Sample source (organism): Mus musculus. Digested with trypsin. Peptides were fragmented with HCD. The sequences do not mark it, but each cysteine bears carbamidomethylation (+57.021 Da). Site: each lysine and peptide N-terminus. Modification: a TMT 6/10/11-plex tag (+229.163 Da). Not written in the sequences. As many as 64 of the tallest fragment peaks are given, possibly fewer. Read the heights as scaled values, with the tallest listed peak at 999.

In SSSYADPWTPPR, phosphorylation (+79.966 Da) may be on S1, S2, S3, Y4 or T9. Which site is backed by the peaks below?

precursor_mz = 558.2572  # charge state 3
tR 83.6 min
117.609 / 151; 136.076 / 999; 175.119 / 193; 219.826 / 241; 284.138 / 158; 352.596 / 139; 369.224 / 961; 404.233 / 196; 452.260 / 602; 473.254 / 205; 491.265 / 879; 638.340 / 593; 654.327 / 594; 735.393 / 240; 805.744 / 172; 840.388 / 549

Agreement with b4 at 654.327 and b6 at 840.388 is found for T9 but not for Y4. Evidence: b3 at 491.265, b4 at 654.327 and b6 at 840.388. Fits T9. Does not fit S3. Putting the modification on T9 matches b3 at 491.265, b4 at 654.327 and b6 at 840.388; putting it on S2 does not. The location is T9: SSSYADPWT[Phospho]PPR.

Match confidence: secure, 99%
Assigned peaks:
136.08	immonium Y
175.12	y1
284.14	internal-PW
369.22	y3
404.23	b2
452.26	y4-H3PO4
473.25	b3-H2O
491.27	b3
638.34	y5-H3PO4
654.33	b4
735.39	y6-H3PO4
840.39	b6